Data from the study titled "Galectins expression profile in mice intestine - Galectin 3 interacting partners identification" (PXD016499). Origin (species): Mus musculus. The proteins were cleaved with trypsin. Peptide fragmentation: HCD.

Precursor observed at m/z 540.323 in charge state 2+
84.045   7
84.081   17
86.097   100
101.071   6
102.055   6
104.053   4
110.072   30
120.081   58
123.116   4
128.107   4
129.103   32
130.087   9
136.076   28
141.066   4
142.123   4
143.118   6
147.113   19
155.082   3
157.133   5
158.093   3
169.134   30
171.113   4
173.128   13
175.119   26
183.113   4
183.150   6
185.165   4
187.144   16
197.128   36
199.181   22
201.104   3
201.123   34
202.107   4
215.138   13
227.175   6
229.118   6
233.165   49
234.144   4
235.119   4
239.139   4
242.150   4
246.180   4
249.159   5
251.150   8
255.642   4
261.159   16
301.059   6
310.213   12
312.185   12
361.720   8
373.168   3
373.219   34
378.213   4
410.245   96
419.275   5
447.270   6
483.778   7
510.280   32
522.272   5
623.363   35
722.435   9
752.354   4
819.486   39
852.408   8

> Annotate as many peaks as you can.
- 175.119: y1 +R
- 373.219: y3 +PT
- 510.280: y4 +H
- 255.642: y4^2
- 623.363: y5 +L
- 312.185: y5^2
- 722.435: y6 +V
- 361.720: y6^2
- 819.486: y7 +P
- 410.245: y7^2
- 483.778: y8^2 +F
- 261.159: b2 +LF
- 158.093: y1-17
- 233.165: a2
- 169.134: int(PV-28)
- 197.128: int(PV)
- 235.119: int(HP)
- 251.150: int(LH)
- 310.213: int(PVL)
- 447.270: int(PVLH)
- 86.097: immonium L/I
- 110.072: immonium H
- 120.081: immonium F

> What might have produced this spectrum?
LFPVLHPTR, 99%

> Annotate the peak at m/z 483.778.
m/z 483.778, ion y8^2, the last 8 residues (FPVLHPTR), charge 2+.

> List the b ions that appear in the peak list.
b2.

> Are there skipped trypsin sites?
None were missed.